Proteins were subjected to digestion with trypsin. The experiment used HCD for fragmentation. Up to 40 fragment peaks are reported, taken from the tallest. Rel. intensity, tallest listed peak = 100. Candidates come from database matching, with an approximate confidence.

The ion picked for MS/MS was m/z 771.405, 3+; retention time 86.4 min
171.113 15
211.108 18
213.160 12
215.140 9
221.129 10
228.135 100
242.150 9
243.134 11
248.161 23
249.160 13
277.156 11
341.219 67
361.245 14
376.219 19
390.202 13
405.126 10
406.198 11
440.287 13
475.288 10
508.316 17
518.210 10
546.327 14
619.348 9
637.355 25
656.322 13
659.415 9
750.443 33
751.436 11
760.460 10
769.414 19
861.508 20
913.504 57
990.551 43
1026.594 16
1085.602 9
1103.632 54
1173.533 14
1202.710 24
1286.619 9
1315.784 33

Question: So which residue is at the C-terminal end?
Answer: That is lysine (K).

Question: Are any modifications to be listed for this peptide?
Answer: No modification to report.

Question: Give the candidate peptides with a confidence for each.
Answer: AVVGEEALSSDDLLYLEFLTK (0.99)

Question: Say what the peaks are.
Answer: 171.113 is b2; 248.161 is y2; 361.245 is y3; 390.202 is LEF internal; 405.126 is SSDD internal; 406.198 is YLE internal; 508.316 is y4; 619.348 is y5-H2O; 637.355 is y5; 656.322 is b7; 750.443 is y6; 769.414 is b8; 913.504 is y7; 1026.594 is y8; 1173.533 is b12; 1286.619 is b13